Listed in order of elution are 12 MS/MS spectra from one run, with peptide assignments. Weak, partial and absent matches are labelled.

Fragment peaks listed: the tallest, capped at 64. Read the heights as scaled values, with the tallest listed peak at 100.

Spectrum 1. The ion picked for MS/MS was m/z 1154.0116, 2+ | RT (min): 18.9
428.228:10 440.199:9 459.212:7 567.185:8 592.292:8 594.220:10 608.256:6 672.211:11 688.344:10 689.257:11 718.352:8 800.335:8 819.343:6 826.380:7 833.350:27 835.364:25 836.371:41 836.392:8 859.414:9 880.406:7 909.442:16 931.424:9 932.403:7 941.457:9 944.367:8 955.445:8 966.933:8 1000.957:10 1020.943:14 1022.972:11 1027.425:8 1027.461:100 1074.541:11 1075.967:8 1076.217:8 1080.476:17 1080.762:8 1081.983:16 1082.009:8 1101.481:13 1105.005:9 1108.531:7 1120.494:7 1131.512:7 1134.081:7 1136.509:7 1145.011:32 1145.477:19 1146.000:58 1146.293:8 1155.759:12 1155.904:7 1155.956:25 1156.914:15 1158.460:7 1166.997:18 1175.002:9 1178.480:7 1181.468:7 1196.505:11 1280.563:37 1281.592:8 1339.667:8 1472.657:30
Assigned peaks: y8+ at 833.35; y10+ at 1027.46; y14+ at 1472.66; y20++ at 1081.98; b8+ at 835.36; b9+ at 932.40; b12+ at 1280.56; b20++ at 1022.97; b21++ at 1080.48; y21-H2O++ at 1101.48; b7-H2O+ at 689.26; precursor-H2O++ at 1145.01
Peptide: SGSQMTN(deam)KPNYAPPPGAAHHDE
How sure: 0.50
Could also be: SGSQ(deam)MTNKPNYAPPPGAAHHDE 0.35
The peaks do not settle the modification site.
From protein: LIM zinc-binding domain-containing protein (BJG266_LOCUS4070, A0A813PR59)
Measured neutral mass: 2306.009 Da

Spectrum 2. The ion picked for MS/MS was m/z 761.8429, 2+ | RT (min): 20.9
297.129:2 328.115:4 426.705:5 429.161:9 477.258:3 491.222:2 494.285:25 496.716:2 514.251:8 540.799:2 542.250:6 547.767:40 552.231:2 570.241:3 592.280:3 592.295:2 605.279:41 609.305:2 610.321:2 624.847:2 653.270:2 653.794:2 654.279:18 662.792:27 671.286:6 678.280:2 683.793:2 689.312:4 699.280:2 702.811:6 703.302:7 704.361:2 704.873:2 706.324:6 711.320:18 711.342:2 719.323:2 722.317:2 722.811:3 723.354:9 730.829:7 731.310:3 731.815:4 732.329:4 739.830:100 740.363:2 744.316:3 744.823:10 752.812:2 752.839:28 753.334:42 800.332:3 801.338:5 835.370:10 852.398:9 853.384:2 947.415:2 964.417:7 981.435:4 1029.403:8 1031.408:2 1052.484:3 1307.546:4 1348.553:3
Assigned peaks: no ion series assigned
Peptide: none found
Measured neutral mass: 1521.671 Da

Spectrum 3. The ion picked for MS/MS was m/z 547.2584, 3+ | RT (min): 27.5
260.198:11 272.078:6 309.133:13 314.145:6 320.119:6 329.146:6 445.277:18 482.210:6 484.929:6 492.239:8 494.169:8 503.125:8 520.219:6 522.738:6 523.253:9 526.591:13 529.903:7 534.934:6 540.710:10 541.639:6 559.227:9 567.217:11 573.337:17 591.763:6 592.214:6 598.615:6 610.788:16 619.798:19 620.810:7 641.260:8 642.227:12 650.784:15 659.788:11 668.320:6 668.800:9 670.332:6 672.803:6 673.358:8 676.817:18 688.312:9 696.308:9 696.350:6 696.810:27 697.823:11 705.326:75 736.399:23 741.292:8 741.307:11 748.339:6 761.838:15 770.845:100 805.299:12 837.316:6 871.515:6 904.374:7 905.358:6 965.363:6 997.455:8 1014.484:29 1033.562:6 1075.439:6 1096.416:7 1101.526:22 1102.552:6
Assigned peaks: y2+ at 260.20; y4+ at 445.28; y5+ at 573.34; y6+ at 736.40; y8+ at 1014.48; y9+ at 1101.53; y10++ at 619.80; y11++ at 676.82; y12++ at 705.33; y13++ at 770.85; b7+ at 741.29; b8+ at 904.37; y8-NH3+ at 997.46; y10-H2O++ at 610.79; y12-NH3++ at 696.81; y13-H2O++ at 761.84; int(GNH) at 309.13; int(QNA) at 314.15
Peptide: VMGNHSDYYQNALK
How sure: 0.75
Measured neutral mass: 1638.753 Da

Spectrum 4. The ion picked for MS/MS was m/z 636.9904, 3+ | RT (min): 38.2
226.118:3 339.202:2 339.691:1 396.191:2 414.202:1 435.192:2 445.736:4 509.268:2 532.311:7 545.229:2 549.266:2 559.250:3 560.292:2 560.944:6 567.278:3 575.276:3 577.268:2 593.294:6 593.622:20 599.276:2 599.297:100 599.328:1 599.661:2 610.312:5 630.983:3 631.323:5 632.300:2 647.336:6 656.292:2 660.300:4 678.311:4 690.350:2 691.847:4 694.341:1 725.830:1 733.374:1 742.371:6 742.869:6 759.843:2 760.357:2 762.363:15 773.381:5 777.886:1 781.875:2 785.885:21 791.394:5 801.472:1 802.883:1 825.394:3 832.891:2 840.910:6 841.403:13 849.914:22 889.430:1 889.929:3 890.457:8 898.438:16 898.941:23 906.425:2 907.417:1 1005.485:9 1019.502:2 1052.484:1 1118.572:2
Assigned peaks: no ion series assigned
Peptide: no peptide assigned
Measured neutral mass: 1907.949 Da

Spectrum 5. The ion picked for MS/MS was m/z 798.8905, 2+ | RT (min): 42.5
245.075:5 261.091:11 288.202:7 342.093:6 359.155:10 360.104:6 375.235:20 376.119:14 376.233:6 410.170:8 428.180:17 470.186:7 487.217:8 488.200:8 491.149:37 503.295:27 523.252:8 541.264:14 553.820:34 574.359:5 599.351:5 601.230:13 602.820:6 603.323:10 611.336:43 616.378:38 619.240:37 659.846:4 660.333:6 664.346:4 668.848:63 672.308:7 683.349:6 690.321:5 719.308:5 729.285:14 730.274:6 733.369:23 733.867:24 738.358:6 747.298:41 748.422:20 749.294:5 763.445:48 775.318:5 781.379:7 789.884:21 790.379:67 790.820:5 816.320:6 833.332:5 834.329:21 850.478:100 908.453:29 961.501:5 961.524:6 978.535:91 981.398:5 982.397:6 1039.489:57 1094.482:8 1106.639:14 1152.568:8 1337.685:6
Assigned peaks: no ion series assigned
Peptide: no reliable match
Measured neutral mass: 1595.766 Da

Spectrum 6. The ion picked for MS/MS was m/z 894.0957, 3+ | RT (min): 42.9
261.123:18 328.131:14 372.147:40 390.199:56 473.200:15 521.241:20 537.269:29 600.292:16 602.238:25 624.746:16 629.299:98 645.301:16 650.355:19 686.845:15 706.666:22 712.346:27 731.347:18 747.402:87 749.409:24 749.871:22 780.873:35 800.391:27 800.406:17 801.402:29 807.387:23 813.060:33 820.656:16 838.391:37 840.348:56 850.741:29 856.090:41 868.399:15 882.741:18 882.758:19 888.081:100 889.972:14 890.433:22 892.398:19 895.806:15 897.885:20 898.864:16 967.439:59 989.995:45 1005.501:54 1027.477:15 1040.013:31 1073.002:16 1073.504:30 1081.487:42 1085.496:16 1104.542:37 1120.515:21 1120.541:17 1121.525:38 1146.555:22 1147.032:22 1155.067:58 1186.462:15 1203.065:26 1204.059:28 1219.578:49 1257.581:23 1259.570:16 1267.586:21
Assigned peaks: y3+ at 390.20; y4+ at 537.27; y5+ at 650.36; y6+ at 747.40; y9+ at 1005.50; y10+ at 1120.52; y11+ at 1257.58; y11++ at 629.30; y13++ at 749.87; y14++ at 800.39; b9+ at 1081.49; b12++ at 712.35; b13++ at 780.87; b14++ at 838.39; b17++ at 967.44; b21++ at 1203.07; b22++ at 1267.59; precursor-H2O+++ at 888.08
Peptide: DRQSEVSQLTQIHDGSNPIFNEK, carrying a potassium ion in place of a proton (+37.956 Da) at an undetermined site
How sure: 0.90
Measured neutral mass: 2679.265 Da

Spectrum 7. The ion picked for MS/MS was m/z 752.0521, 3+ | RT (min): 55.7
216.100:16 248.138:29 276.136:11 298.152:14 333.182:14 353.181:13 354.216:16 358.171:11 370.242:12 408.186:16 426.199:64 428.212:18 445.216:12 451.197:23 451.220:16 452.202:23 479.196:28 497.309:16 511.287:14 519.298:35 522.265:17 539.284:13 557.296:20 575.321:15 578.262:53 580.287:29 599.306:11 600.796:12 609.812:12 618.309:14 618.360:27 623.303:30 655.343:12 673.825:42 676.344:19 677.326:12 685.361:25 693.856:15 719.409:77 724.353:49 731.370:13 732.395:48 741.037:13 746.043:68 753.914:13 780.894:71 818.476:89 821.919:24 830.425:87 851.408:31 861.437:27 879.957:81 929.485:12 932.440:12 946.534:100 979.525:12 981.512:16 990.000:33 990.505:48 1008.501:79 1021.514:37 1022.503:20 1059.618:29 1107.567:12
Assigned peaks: y7+ at 851.41; y7++ at 426.20; y9+ at 1021.51; y11++ at 623.30; y12++ at 673.83; y13++ at 724.35; y14++ at 780.89; y15++ at 830.43; y16++ at 879.96; y18++ at 990.00; b2+ at 276.14; y3-NH3+ at 358.17; y15-NH3++ at 821.92; b4-NH3+ at 479.20; b5-NH3+ at 578.26; b6-H2O+ at 676.34; b6-NH3+ at 677.33; b13-NH3++ at 693.86; a2+ at 248.14; precursor-H2O+++ at 746.04; y18++ iso1 at 990.51
Peptide: QFGYVVLTTSHGILD(-h2o)HEEAR
How sure: 0.15
Could also be: QFGYVVLTTSHGILDHE(-h2o)EAR 0.15; QFGYVVLTTSHGILDHEE(-h2o)AR 0.10
The peaks do not settle the modification site.
Measured neutral mass: 2253.134 Da

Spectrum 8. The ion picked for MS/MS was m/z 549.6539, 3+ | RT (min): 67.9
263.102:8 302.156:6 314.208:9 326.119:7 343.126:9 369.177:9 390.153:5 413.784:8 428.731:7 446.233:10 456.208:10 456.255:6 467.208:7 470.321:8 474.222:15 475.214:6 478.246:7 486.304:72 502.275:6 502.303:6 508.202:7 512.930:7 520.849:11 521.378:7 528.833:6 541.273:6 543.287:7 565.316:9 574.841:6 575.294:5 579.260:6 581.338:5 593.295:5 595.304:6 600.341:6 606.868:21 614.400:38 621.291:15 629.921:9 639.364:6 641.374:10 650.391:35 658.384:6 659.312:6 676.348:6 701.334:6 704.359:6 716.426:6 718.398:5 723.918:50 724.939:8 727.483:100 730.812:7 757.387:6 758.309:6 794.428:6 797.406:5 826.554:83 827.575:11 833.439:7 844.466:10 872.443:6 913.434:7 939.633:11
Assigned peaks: y4+ at 486.30; y6+ at 727.48; y7+ at 826.55; y7++ at 413.78; y8+ at 939.63; y8++ at 470.32; y9++ at 520.85; y11++ at 606.87; y12++ at 650.39; y13++ at 723.92; b11++ at 581.34; y12-H2O++ at 641.37; int(TLV) at 314.21
Peptide: SIFSGDTLVVK(me)PLSR(me)
How sure: 0.40
Measured neutral mass: 1645.940 Da

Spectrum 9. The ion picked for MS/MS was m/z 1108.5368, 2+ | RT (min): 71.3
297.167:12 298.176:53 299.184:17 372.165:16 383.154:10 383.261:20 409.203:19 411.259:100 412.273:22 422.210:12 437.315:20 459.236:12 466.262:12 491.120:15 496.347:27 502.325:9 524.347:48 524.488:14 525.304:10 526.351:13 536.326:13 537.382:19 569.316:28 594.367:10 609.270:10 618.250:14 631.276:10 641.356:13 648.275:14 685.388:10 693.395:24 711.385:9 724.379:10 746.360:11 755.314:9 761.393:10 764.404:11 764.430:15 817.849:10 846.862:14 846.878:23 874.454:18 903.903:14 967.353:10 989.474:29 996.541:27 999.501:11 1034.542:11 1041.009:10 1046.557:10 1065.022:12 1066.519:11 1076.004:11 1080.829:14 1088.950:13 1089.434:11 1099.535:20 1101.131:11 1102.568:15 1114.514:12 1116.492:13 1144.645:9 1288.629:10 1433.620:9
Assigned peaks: y9+ at 989.47; y10+ at 1102.57; y12+ at 1288.63; y15++ at 846.86; y19++ at 1065.02; b3+ at 298.18; b4+ at 411.26; b5+ at 524.35; b9+ at 999.50; b10+ at 1114.51; a5+ at 496.35; precursor-H2O++ at 1099.54; int(PLII) at 437.32
Peptide: SPLIIC(cam)EDADLDQAAQVAHK, carrying a sodium ion in place of a proton (+21.982 Da) at an undetermined site
How sure: 0.40
Measured neutral mass: 2215.059 Da

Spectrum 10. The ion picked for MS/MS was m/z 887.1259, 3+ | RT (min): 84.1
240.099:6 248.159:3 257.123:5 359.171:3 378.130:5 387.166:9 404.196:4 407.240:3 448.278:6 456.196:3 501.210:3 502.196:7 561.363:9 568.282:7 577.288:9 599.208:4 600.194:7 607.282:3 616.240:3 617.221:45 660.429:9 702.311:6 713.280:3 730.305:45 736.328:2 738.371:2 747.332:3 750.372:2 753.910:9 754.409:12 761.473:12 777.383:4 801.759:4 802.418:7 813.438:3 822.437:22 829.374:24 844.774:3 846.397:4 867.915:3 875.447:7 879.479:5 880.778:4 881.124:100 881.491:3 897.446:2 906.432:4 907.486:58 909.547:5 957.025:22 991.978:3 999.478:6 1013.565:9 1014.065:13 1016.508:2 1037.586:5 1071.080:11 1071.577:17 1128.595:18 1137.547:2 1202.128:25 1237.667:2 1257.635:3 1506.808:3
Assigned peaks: no ion series assigned
Peptide: no confident match
Measured neutral mass: 2658.356 Da

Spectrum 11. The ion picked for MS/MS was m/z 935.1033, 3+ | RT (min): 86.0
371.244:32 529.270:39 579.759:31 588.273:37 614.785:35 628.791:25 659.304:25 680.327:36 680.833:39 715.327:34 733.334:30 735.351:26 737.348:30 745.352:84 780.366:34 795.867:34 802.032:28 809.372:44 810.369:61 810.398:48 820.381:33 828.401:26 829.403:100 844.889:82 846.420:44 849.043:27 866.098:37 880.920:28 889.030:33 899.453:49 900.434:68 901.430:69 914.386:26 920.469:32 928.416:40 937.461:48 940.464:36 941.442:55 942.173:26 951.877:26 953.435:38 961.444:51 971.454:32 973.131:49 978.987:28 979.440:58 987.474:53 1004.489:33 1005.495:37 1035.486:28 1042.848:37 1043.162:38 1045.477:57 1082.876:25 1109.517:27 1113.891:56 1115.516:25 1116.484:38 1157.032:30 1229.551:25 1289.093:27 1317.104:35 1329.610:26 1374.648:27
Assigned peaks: no ion series assigned
Peptide: not identified
Measured neutral mass: 2802.288 Da

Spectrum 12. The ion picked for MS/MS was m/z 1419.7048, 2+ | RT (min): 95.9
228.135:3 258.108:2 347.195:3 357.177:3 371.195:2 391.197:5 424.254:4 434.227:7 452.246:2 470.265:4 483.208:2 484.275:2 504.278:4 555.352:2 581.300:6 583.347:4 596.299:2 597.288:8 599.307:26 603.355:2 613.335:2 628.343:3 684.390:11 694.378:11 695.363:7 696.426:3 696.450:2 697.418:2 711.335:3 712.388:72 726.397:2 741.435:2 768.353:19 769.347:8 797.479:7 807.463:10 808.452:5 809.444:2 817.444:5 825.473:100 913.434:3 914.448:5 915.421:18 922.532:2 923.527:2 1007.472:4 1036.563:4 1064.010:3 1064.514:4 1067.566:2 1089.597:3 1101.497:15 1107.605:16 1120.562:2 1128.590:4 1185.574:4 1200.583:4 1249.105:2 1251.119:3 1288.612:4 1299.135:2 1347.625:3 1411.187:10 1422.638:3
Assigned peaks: y3+ at 347.20; y4+ at 434.23; y5+ at 597.29; y6+ at 711.34; y7+ at 768.35; y8+ at 915.42; y9+ at 1101.50; y10+ at 1200.58; y11+ at 1347.63; b19++ at 1064.01; b19++ iso1 at 1064.51
Peptide: ELVHEILPNASESAFVWFGNYSAEK selected as M+1
How sure: 0.80
Could also be: ELVHEILPN(deam)ASESAFVWFGNYSAEK 0.05
A deamidated peptide is hard to tell from a heavier isotope of the unmodified one.
Measured neutral mass: 2837.395 Da (M+1 peak)

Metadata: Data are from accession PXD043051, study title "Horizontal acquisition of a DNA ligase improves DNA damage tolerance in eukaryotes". Origin (species): Adineta vaga. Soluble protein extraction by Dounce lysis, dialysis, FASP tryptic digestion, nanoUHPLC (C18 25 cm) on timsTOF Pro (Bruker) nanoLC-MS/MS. Sample details: material: whole animal soluble protein extract. Proteolytic enzyme: trypsin. Acquired on timsTOF Pro.